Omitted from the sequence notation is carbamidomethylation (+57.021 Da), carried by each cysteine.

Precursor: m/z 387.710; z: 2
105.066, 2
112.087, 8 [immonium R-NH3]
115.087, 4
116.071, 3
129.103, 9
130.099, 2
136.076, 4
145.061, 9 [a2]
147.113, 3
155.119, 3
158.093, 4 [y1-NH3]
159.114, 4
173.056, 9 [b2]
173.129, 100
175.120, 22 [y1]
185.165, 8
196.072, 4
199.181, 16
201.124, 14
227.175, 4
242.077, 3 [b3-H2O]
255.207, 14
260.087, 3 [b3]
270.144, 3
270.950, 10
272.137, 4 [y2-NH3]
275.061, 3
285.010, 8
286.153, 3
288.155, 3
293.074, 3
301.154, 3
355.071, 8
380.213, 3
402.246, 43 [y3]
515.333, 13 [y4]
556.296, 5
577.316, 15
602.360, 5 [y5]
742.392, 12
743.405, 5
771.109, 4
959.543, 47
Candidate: DGSILNR
Posterior probability: 0.95
Could also be: none in contention
PTMs: none | Elemental formula: C31H55N11O12 | Theoretical neutral mass: 773.4032 Da

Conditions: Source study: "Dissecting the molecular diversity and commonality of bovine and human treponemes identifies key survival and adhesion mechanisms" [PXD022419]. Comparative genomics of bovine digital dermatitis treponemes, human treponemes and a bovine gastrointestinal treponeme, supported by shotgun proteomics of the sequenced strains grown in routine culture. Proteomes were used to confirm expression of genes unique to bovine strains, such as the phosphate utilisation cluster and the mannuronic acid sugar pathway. Sample details: material: cell pellet. Proteolysis: trypsin. Note that the instrument was Q Exactive.